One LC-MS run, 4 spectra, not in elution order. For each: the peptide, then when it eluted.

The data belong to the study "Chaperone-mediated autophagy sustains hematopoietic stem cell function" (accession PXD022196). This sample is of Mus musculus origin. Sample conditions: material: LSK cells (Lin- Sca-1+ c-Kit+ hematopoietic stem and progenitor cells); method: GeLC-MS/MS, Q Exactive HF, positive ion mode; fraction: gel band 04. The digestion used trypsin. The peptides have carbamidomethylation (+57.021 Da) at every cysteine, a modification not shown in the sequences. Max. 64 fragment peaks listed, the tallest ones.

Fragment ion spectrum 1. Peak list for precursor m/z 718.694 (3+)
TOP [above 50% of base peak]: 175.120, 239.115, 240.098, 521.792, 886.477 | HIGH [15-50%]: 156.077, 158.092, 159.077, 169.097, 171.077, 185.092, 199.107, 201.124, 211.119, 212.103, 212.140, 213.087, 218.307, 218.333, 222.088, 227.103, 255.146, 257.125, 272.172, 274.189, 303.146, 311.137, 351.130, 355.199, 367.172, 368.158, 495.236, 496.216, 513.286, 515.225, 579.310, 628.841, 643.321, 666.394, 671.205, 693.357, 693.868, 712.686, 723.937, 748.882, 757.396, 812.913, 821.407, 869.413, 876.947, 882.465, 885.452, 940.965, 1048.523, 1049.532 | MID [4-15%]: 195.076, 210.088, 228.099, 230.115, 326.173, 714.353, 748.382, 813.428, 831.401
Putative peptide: QQQQQQEVDRPGPLSYPR - 0.99
Identified fragments: y1 (175.120) | y2 (272.172) | y8 (886.477) | y9++ (521.792) | y10++ (579.310) | y11++ (628.841) | y12++ (693.357) | y13++ (757.396) | y14++ (821.407) | y15++ (885.452) | b2 (257.125) | y1-NH3 (158.092) | y2-NH3 (255.146) | y9-NH3++ (513.286) | y13-H2O++ (748.382) | y13-NH3++ (748.882) | y14-NH3++ (812.913) | y15-NH3++ (876.947) | y16-NH3++ (940.965) | b2-H2O (239.115) | b2-NH3 (240.098) | b3-H2O (367.172) | b3-NH3 (368.158) | b4-H2O (495.236) | b4-NH3 (496.216) | precursor-H2O+++ (712.686) | internal-LS (201.124) | internal-GPLS (355.199)
RT (min): 26.7

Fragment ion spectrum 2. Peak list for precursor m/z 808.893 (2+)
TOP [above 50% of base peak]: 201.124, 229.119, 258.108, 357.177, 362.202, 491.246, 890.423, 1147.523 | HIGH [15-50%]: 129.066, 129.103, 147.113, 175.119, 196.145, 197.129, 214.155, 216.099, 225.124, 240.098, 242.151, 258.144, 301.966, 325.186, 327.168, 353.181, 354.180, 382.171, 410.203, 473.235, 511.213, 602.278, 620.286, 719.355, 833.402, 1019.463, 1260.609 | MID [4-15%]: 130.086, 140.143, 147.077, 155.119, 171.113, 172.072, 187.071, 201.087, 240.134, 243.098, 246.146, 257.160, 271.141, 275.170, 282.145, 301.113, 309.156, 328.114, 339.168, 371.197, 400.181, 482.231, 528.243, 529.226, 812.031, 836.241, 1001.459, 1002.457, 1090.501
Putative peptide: VEQLGAEGNVEESQK - 0.99
Identified fragments: y1 (147.113) | y2 (275.170) | y3 (362.202) | y4 (491.246) | y5 (620.286) | y6 (719.355) | y7 (833.402) | y8 (890.423) | y9 (1019.463) | y10 (1090.501) | y11 (1147.523) | y12 (1260.609) | b2 (229.119) | b3 (357.177) | y1-H2O (129.103) | y1-NH3 (130.086) | y2-H2O (257.160) | y2-NH3 (258.144) | y4-H2O (473.235) | y5-H2O (602.278) | y9-H2O (1001.459) | b3-H2O (339.168) | a2 (201.124) | internal-GA (129.066) | internal-LG (171.113) | internal-GN (172.072) | internal-EG (187.071) | internal-AE (201.087) | internal-QL-CO (214.155) | internal-SQ (216.099) | internal-EQ-H2O (240.098) | internal-QL (242.151) | internal-EQ (258.108) | internal-GNV (271.141) | internal-EGN (301.113) | internal-EGNV (400.181) | y9-H2O 13C (1002.457)
RT (min): 21.8

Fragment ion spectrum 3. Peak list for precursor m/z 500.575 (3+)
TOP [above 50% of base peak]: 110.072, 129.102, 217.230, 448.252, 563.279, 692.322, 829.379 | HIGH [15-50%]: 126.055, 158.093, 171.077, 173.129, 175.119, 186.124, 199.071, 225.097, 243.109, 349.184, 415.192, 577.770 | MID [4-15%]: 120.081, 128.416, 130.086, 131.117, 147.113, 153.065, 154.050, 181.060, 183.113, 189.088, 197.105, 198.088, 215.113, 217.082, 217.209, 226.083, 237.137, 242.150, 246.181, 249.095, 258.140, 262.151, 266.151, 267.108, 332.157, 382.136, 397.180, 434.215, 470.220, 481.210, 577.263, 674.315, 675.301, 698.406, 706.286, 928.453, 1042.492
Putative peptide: ESLQNVHEDVSSR - 0.99
Identified fragments: y1 (175.119) | y2 (262.151) | y3 (349.184) | y4 (448.252) | y5 (563.279) | y6 (692.322) | y7 (829.379) | y7++ (415.192) | y8 (928.453) | y9 (1042.492) | b2 (217.082) | y1-NH3 (158.093) | y3-NH3 (332.157) | y6-H2O (674.315) | y6-NH3 (675.301) | y10-NH3++ (577.263) | b2-H2O (199.071) | a2 (189.088) | internal-QN-CO (215.113) | internal-VH (237.137) | internal-LQ (242.150) | internal-QN (243.109) | internal-HE (267.108) | internal-HED (382.136) | Imm-H (110.072)
RT (min): 20.3

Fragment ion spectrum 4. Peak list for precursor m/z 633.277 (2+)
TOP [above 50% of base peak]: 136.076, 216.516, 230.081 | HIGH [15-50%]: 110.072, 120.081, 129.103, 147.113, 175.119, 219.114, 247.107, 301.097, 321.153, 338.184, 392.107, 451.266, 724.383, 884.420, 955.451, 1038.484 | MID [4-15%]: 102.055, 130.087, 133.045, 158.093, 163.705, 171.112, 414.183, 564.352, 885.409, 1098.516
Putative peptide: YM[+15.9949]ACCLLYR - 0.99
Identified fragments: y1 (175.119) | y2 (338.184) | y3 (451.266) | y4 (564.352) | y5 (724.383) | y6 (884.420) | y7 (955.451) | y1-NH3 (158.093) | y2-NH3 (321.153) | y8-CH4SO (1038.484) | b2-CH4SO (247.107) | internal-ACC (392.107) | Imm-C(cam) (133.045) | Imm-Y (136.076)
RT (min): 35.0